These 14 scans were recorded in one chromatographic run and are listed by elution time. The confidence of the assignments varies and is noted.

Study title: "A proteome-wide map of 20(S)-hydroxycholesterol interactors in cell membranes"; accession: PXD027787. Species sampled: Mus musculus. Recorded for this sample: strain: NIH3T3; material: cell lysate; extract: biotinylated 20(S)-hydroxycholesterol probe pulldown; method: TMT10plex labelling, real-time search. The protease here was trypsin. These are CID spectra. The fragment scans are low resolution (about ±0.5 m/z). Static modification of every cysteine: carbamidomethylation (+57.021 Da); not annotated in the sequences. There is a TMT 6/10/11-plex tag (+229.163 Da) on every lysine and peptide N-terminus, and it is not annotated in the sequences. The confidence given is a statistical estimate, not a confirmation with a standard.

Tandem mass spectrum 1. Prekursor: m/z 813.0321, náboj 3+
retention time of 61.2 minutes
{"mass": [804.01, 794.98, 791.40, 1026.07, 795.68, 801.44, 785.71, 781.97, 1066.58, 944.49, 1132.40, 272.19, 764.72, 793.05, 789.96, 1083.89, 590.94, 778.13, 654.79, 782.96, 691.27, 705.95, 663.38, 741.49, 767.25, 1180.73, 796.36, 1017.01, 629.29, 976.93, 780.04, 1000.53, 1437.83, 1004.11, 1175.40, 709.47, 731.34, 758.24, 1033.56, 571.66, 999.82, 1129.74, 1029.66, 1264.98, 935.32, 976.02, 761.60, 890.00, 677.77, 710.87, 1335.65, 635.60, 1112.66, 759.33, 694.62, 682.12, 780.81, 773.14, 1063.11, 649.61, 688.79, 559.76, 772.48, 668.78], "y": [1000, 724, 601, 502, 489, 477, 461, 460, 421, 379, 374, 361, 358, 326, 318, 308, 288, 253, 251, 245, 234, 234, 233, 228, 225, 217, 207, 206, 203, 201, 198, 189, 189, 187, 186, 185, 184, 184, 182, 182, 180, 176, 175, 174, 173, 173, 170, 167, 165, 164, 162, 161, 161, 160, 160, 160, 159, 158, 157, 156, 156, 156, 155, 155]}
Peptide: GTDSSNFQNQENQENQDPR (99%)
Chemical formula: C94[13C]4H150N31[15N]O41; Theoretical neutral mass: 2436.0741 Da; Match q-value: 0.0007; Species: Mus musculus; Neutral mass: 2436.074 Da
Identified fragments: 272.19 = y2 | 590.94 = b9^2 | 629.29 = y5 | 654.79 = b10^2 | 758.24 = y6 | 791.40 = b6 | 1000.53 = y8 | 1066.58 = b8 | 1083.89 = b17^2 | 1132.40 = b18^2 | 1180.73 = b9 | 1437.83 = b11

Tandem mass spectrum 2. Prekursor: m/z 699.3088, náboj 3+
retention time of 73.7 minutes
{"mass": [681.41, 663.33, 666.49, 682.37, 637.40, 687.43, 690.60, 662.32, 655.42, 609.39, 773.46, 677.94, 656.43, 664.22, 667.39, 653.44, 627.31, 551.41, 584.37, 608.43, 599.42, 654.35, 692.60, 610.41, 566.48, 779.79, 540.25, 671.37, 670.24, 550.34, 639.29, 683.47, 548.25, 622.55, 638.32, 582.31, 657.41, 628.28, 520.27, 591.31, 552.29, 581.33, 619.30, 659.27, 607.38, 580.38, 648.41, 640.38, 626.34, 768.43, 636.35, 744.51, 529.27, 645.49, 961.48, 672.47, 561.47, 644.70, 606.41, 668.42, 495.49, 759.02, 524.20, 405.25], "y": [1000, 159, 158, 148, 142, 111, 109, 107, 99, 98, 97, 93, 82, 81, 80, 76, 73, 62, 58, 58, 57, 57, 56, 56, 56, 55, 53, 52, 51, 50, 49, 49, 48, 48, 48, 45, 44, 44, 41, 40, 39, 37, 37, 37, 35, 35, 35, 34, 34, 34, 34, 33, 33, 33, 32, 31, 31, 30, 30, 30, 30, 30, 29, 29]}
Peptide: EPSETPDQCMTADETR (90%)
Chemical formula: C80[13C]4H135N22[15N]O35S2; Theoretical neutral mass: 2094.9037 Da; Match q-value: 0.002; Species: Mus musculus; Neutral mass: 2094.905 Da
Identified fragments: 405.25 = y3 | 520.27 = y4 | 591.31 = y5 | 637.40 = b9^2 | 662.32 = y11^2 | 773.46 = b5

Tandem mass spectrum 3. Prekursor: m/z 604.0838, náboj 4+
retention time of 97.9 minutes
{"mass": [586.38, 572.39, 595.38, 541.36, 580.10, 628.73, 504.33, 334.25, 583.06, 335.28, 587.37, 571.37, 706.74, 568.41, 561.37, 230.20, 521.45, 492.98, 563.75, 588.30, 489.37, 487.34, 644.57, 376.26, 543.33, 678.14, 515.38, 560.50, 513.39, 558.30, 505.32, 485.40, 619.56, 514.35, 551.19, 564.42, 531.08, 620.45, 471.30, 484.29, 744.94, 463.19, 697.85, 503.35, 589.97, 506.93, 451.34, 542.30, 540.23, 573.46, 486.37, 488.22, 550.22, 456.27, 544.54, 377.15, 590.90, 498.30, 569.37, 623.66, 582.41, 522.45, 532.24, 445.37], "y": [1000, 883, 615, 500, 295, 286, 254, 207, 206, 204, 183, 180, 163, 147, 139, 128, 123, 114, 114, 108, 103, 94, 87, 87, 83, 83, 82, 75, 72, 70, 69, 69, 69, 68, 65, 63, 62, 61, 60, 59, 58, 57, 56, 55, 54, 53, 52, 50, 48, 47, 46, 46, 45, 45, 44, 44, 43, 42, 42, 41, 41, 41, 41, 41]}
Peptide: VNLEESTGVENSPAGARPK (90%)
Chemical formula: C97[13C]8H175N27[15N]2O35; Theoretical neutral mass: 2412.3014 Da; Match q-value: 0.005; Species: Mus musculus; Neutral mass: 2412.306 Da
Identified fragments: 376.26 = y1 | 563.75 = y9^2 | 580.10 = b9^2 | 628.73 = y10^2 | 644.57 = b10^2 | 678.14 = y11^2 | 706.74 = y12^2

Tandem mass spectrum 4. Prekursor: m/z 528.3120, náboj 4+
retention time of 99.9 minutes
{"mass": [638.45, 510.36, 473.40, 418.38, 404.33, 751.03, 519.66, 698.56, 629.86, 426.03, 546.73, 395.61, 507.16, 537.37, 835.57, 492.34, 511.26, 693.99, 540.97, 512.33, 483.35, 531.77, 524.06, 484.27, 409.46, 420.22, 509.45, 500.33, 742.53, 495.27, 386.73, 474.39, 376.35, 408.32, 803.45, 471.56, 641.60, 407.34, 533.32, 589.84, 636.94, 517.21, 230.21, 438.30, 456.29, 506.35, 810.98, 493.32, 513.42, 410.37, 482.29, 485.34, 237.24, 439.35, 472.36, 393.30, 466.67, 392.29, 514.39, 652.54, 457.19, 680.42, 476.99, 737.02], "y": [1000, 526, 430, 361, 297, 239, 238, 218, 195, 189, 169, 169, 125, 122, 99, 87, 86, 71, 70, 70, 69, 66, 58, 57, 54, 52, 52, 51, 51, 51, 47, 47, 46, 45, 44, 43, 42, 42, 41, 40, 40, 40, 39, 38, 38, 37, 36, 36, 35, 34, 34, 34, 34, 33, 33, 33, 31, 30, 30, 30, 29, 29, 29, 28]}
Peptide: LLANGHPILNNNHPK (99%)
Chemical formula: C89[13C]8H158N26[15N]2O24; Theoretical neutral mass: 2109.2213 Da; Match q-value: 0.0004; Species: Mus musculus; Neutral mass: 2109.219 Da
Identified fragments: 376.35 = y1 | 418.38 = b6^2 | 426.03 = y9^3 | 473.40 = y2 | 474.39 = y2 M+1 | 638.45 = y9^2 | 641.60 = b4 | 698.56 = b5 | 751.03 = b12^2 | 835.57 = b6

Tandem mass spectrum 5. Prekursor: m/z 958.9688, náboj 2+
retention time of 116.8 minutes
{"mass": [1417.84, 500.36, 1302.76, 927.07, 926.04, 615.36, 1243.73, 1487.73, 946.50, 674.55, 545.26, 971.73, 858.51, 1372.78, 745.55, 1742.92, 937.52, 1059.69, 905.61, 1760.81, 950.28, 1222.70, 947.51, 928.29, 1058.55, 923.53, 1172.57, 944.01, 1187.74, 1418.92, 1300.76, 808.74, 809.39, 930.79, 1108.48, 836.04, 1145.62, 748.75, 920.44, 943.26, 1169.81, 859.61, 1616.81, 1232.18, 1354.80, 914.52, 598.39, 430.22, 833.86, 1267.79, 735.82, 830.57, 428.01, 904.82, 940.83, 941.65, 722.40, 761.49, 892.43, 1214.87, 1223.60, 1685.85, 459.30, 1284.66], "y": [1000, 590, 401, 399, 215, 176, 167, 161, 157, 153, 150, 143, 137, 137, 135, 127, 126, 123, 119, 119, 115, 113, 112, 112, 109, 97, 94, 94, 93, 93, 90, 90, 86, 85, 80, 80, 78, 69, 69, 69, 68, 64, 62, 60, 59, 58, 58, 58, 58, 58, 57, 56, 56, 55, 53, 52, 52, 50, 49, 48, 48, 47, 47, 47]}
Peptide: AEDEALLSEDDPIDR (99%)
Chemical formula: C77[13C]4H130N19[15N]O33; Theoretical neutral mass: 1915.9214 Da; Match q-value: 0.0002; Species: Mus musculus; Neutral mass: 1915.923 Da
Identified fragments: 500.36 = y4 | 545.26 = b3 | 598.39 = y5-17 | 615.36 = y5 | 674.55 = b4 | 745.55 = b5 | 830.57 = a6 | 858.51 = b6 | 946.50 = y8 | 947.51 = y8 M+1 | 950.28 = p-18^2 | 971.73 = b7 | 1058.55 = b8 | 1059.69 = y9 | 1169.81 = b9-18 | 1172.57 = y10 | 1187.74 = b9 | 1243.73 = y11 | 1284.66 = b10-18 | 1302.76 = b10 | 1354.80 = y12-18 | 1372.78 = y12 | 1417.84 = b11 | 1418.92 = b11 M+1 | 1487.73 = y13 | 1616.81 = y14 | 1742.92 = b14

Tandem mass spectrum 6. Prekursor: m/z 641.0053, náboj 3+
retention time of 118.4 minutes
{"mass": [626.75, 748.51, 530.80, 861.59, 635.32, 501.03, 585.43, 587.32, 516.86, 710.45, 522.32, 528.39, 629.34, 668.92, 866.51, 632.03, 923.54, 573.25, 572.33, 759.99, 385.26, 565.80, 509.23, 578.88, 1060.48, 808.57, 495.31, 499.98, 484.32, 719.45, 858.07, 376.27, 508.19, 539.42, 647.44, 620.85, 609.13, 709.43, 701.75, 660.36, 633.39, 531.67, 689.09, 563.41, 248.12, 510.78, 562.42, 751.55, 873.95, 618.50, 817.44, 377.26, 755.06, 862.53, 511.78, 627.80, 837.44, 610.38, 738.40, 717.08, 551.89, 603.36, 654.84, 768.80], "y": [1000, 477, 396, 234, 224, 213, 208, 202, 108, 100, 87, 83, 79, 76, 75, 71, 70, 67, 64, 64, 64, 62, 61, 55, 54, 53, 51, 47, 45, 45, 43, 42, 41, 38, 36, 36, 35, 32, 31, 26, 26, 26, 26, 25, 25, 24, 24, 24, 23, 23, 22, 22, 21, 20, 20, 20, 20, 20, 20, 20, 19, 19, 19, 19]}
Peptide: GDHTFADSYITVLPR (95%)
Chemical formula: C84[13C]4H134N21[15N]O26; Theoretical neutral mass: 1919.9944 Da; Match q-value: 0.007; Species: Mus musculus; Neutral mass: 1919.994 Da
Identified fragments: 385.26 = y3 | 484.32 = y4 | 530.80 = b8^2 | 539.42 = b3 | 585.43 = y5 | 635.32 = p-18^3 | 668.92 = b10^2 | 710.45 = b11-18^2 | 719.45 = b11^2 | 861.59 = y7 | 862.53 = y7 M+1 | 873.95 = b14^2 | 1060.48 = b8

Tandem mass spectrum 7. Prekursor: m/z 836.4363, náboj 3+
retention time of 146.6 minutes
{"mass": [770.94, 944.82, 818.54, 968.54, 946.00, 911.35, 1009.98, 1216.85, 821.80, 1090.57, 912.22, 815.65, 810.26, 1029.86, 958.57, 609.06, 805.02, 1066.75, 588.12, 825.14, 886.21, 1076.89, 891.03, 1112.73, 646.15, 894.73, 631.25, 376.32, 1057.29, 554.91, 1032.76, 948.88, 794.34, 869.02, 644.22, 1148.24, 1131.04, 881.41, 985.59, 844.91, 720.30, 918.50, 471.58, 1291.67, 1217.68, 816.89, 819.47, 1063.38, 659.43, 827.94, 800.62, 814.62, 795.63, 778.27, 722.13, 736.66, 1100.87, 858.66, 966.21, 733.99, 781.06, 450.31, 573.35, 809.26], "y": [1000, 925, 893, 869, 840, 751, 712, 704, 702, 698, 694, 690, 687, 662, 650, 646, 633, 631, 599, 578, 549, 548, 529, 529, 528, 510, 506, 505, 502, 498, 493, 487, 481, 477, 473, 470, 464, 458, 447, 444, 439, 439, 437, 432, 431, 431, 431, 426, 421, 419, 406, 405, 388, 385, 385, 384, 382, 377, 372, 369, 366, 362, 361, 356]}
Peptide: MQAQATVEGAPQLSM[+15.9949]VGLFQR (60%); or another sequence or form (40%)
Neutral mass: 2506.287 Da
Identified fragments: 450.31 = y3 | 609.06 = b10^2 | 778.27 = b13^2 | 821.80 = b14^2 | 944.82 = b16^2 | 1009.98 = y19^2 | 1029.86 = b18^2 | 1066.75 = y9 | 1291.67 = y11

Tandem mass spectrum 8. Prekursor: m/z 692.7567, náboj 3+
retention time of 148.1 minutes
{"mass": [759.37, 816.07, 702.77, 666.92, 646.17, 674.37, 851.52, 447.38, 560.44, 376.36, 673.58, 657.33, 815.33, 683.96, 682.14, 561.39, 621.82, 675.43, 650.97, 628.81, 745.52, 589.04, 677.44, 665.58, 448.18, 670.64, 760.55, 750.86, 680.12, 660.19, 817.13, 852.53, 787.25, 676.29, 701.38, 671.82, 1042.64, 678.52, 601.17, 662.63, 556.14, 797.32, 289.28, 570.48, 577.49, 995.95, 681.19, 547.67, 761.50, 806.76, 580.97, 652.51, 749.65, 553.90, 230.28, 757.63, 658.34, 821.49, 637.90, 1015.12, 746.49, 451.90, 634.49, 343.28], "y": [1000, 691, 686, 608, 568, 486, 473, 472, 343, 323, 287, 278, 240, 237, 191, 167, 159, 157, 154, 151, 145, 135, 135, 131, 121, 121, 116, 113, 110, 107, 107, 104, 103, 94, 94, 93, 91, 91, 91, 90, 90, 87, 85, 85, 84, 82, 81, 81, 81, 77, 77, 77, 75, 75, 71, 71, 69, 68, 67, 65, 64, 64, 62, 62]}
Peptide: LPHLAGTEQNLLLAK (99%)
Chemical formula: C89[13C]8H164N22[15N]2O25; Theoretical neutral mass: 2075.2509 Da; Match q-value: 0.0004; Species: Mus musculus; Neutral mass: 2075.248 Da
Identified fragments: 289.28 = b3^2 | 343.28 = b1 | 376.36 = y1 | 447.38 = y2 | 448.18 = y2 M+1 | 560.44 = y3 | 561.39 = y3 M+1 | 577.49 = b3 | 589.04 = b9^2 | 646.17 = b10^2 | 673.58 = y4 | 702.77 = b11^2 | 750.86 = y12^2 | 759.37 = b12^2 | 806.76 = b13-18^2

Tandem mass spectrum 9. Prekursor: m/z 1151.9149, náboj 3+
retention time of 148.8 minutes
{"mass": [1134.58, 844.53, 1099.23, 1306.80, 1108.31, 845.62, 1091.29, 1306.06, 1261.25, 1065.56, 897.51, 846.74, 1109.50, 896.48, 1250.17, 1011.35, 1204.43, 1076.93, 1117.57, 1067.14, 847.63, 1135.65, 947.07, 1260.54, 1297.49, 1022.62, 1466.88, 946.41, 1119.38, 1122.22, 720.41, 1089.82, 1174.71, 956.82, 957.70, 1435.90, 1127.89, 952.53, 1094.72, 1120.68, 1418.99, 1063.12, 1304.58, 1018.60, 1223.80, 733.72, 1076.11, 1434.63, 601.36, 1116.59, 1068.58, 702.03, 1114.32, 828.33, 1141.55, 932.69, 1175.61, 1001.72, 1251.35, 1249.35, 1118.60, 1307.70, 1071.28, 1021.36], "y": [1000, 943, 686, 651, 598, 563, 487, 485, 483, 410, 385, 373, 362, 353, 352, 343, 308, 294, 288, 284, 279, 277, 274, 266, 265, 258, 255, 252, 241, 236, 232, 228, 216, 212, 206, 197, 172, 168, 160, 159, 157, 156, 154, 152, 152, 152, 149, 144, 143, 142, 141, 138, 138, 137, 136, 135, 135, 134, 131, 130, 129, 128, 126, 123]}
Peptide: ETNKYEGWPEVVEMEGCIPQKQD (99%)
Chemical formula: C143[13C]12H240N33[15N]3O48S2; Theoretical neutral mass: 3452.7201 Da; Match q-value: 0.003; Species: Mus musculus; Neutral mass: 3452.723 Da
Identified fragments: 601.36 = y3-18 | 844.53 = y5 | 845.62 = y5 M+1 | 896.48 = b11^2 | 946.41 = y14^2 or b12^2 | 1001.72 = b13-18^2 | 1076.11 = b14^2 | 1094.72 = b5 | 1117.57 = y7 | 1118.60 = y7 M+1 | 1174.71 = y8 | 1175.61 = y8 M+1 | 1223.80 = b6 | 1249.35 = b17^2 | 1306.06 = b18^2 | 1434.63 = y10 | 1466.88 = b8

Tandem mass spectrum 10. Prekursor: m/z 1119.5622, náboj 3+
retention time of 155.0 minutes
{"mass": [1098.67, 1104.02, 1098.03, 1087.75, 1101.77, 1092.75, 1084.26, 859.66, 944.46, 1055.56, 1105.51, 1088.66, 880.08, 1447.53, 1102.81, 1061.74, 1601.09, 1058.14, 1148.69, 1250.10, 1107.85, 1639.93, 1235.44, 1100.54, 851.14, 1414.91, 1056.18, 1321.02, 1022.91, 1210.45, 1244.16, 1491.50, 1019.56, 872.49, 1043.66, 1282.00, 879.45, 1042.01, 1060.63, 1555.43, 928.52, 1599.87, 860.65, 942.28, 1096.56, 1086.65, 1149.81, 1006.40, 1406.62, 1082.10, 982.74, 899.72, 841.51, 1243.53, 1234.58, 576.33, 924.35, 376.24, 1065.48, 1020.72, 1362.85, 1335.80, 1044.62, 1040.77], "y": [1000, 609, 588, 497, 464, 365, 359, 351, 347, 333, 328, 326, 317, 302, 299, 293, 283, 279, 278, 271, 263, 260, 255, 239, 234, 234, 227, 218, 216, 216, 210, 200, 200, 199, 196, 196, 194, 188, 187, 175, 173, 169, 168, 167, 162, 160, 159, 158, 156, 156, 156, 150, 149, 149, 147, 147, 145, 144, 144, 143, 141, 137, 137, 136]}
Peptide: GDINIEGPSMNIEGPELNVECPEGSLK (90%)
Chemical formula: C137[13C]8H236N34[15N]2O50S2; Theoretical neutral mass: 3355.6682 Da; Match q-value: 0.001; Species: Mus musculus; Neutral mass: 3355.665 Da
Identified fragments: 376.24 = y1 | 576.33 = y3 | 841.51 = y6-18 | 851.14 = y13^2 | 859.66 = y6 | 860.65 = y6 M+1 | 879.45 = y14^2 | 928.52 = b7 | 942.28 = b16^2 | 944.46 = y15^2 | 1019.56 = y7 | 1020.72 = y7 M+1 | 1055.56 = b18^2 | 1105.51 = b19^2 | 1148.69 = y8 | 1149.81 = y8 M+1 | 1243.53 = b10 or y21^2 | 1362.85 = b23^2 | 1491.50 = b26^2 | 1599.87 = b13

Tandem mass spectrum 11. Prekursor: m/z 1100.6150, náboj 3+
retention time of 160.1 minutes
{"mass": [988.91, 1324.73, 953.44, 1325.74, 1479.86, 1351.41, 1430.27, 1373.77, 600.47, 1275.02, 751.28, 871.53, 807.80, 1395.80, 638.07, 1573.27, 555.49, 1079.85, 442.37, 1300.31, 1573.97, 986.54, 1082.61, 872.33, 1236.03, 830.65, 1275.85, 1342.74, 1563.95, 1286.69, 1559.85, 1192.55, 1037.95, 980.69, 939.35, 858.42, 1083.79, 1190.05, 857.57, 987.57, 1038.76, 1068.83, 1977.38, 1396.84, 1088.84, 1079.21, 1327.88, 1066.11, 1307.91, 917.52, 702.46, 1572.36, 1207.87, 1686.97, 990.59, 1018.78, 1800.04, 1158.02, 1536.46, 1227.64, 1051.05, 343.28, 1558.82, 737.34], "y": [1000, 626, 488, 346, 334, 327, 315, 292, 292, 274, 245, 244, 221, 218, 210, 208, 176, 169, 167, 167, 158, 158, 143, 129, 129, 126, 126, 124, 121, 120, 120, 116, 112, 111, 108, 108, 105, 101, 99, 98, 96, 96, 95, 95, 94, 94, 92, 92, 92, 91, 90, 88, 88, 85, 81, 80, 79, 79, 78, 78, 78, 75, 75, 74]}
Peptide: IVIFQSKPEIQYAPQLEQEPTNLR (99%)
Chemical formula: C145[13C]8H245N35[15N]2O43; Theoretical neutral mass: 3298.8331 Da; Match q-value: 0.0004; Species: Mus musculus; Neutral mass: 3298.823 Da
Identified fragments: 343.28 = b1 | 442.37 = b2 | 555.49 = b3 | 600.47 = y5 | 638.07 = b7^2 | 702.46 = b4 | 751.28 = b9^2 | 807.80 = b10^2 | 830.65 = b5 | 857.57 = y7 | 871.53 = b11^2 | 917.52 = b6 | 953.44 = b12^2 | 986.54 = y8 | 987.57 = y8 M+1 | 988.91 = b13^2 | 1082.61 = y9-17 | 1083.79 = y9-17 M+1 | 1158.02 = b16^2 | 1192.55 = y18^2 | 1227.64 = y10 | 1236.03 = y19^2 | 1275.02 = b7 | 1275.85 = b7 M+1 | 1286.69 = b18^2 | 1324.73 = y11 | 1325.74 = y11 M+1 | 1395.80 = y12 | 1396.84 = y12 M+1 | 1558.82 = y13 | 1686.97 = y14 | 1800.04 = y15

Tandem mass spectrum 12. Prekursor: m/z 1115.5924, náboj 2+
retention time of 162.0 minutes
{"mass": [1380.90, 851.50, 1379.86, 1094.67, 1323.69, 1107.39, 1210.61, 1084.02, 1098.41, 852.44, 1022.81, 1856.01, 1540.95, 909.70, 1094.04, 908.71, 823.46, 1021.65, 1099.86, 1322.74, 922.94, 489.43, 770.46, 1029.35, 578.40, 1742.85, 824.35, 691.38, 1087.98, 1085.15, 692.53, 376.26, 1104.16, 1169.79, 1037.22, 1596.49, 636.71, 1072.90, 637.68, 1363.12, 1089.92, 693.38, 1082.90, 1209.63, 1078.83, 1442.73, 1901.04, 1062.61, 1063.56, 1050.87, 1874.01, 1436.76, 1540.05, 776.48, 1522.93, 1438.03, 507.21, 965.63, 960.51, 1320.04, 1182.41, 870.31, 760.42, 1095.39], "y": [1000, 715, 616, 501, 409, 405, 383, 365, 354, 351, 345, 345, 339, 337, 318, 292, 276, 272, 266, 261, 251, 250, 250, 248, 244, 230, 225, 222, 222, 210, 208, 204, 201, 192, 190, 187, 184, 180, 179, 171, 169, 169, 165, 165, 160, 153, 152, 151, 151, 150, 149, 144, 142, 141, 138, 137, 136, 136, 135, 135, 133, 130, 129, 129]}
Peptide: TSCLCPNFINTGFIK (99%)
Chemical formula: C94[13C]8H162N22[15N]2O27S2; Theoretical neutral mass: 2229.1692 Da; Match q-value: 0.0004; Species: Mus musculus; Neutral mass: 2229.170 Da
Identified fragments: 376.26 = y1 | 489.43 = y2 | 578.40 = b3 | 691.38 = b4 | 770.46 = y11^2 | 776.48 = y5-18 | 823.46 = a5 | 851.50 = b5 | 852.44 = b5 M+1 | 908.71 = y6 | 1021.65 = y7 | 1062.61 = b7 | 1209.63 = b8 | 1322.74 = b9 | 1379.86 = y10 | 1436.76 = b10 | 1522.93 = y11-17 | 1540.05 = y11

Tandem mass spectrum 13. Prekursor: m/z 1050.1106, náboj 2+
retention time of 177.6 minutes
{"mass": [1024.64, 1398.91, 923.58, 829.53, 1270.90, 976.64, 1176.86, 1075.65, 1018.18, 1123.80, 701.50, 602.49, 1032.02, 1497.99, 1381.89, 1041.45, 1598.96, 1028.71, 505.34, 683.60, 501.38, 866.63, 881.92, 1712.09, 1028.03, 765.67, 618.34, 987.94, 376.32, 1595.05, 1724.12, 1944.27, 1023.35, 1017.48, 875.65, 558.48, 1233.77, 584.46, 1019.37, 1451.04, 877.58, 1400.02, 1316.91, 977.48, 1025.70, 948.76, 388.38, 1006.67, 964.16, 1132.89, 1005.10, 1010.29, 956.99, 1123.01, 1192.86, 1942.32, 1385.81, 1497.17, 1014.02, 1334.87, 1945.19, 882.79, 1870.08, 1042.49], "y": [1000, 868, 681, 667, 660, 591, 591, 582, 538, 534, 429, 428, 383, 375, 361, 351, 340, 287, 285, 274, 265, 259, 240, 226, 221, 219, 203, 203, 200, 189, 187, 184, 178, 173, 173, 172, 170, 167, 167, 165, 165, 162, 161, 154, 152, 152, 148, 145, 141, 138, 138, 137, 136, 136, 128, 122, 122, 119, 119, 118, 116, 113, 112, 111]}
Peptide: SALTVQFVTGTFIEK (99%)
Chemical formula: C92[13C]8H161N19[15N]2O27; Theoretical neutral mass: 2098.2080 Da; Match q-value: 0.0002; Neutral mass: 2098.207 Da
Identified fragments: 376.32 = y1 | 388.38 = b2 | 501.38 = b3 | 505.34 = y2 | 584.46 = b4-18 | 602.49 = b4 | 618.34 = y3 | 683.60 = b5-18 | 701.50 = b5 | 765.67 = y4 | 829.53 = b6 | 866.63 = y5 | 923.58 = y6 | 976.64 = b7 | 977.48 = b7 M+1 | 1006.67 = y7-18 | 1024.64 = y7 | 1025.70 = y7 M+1 | 1041.45 = p-18^2 | 1075.65 = b8 | 1123.80 = y8 | 1176.86 = b9 | 1233.77 = b10 | 1270.90 = y9 | 1316.91 = b11-18 | 1334.87 = b11 | 1398.91 = y10 | 1400.02 = y10 M+1 | 1497.99 = y11 | 1595.05 = b13 | 1598.96 = y12 | 1712.09 = y13 | 1724.12 = b14

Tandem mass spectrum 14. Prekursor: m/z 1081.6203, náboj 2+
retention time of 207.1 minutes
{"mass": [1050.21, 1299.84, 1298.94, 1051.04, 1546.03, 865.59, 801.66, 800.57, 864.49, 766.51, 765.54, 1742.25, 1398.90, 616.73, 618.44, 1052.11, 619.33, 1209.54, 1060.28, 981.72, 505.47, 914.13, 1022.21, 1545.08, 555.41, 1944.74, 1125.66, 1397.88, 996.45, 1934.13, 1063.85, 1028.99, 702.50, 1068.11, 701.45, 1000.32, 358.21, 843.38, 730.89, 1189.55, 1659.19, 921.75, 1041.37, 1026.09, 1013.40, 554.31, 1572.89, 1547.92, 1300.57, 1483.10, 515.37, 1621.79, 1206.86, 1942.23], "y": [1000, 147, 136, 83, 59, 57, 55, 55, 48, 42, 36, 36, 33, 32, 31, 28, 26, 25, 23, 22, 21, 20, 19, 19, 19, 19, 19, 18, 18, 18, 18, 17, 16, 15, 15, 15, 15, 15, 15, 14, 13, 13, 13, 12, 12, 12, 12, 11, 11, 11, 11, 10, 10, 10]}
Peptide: QM[+15.9949]IFVPSSIALLTVLER (90%)
Chemical formula: C96[13C]4H169N22[15N]O27S; Theoretical neutral mass: 2161.2384 Da; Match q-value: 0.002; Species: Mus musculus; Neutral mass: 2161.226 Da
Identified fragments: 505.47 = b2 | 618.44 = b3 | 765.54 = b4 | 864.49 = b5 | 1298.94 = y12 | 1546.03 = b12